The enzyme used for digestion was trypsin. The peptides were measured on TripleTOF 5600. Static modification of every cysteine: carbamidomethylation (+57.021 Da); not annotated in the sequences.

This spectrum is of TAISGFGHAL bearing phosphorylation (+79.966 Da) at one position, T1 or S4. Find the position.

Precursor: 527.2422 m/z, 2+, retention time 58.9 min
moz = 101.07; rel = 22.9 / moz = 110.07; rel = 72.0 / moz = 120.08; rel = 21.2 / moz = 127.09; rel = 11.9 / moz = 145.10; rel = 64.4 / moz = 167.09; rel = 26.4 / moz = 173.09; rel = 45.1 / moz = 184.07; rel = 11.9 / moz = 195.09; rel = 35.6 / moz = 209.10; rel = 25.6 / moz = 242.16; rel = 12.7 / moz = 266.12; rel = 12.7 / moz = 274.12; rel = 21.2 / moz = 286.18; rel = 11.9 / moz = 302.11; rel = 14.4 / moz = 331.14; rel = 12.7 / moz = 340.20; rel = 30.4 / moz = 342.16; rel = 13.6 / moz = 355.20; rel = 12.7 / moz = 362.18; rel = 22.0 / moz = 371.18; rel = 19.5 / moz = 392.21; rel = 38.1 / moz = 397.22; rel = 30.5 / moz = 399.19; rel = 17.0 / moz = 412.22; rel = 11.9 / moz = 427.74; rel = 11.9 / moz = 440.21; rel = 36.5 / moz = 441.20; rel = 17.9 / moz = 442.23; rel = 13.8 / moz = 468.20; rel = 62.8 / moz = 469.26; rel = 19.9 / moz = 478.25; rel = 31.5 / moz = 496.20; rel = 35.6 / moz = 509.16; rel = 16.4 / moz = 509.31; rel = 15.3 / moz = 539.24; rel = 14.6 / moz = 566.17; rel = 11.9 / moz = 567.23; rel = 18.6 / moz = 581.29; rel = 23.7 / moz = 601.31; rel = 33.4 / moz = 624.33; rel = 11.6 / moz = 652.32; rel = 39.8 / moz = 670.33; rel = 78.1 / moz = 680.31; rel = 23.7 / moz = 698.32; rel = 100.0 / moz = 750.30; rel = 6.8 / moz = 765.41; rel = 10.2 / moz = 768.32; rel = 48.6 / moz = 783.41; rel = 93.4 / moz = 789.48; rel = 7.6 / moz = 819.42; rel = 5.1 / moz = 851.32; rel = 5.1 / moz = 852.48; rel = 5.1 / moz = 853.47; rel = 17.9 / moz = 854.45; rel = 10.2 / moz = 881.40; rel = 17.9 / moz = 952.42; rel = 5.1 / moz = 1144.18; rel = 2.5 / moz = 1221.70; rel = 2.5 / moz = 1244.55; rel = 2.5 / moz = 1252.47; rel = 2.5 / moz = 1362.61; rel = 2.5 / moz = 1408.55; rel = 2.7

b2 at 173.09, y7 at 768.32 and y8 at 881.40 can be explained by S4 but not by T1. Modification site S4, peptide TAIS(ph)GFGHAL.

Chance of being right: 99%
Peak annotations:
110.07 immonium H
120.08 immonium F
145.10 a2
173.09 b2
209.10 int(HA)
266.12 int(GHA)
286.18 b3
340.20 y3
355.20 b4-H3PO4
392.21 y8-H3PO4^2
397.22 y4
412.22 b5-H3PO4
427.74 y9-H3PO4^2
441.20 y8^2
478.25 precursor-H3PO4^2
601.31 y6
670.33 y7-H3PO4
750.30 y7-H2O
768.32 y7
783.41 y8-H3PO4
854.45 y9-H3PO4
881.40 y8
952.42 y9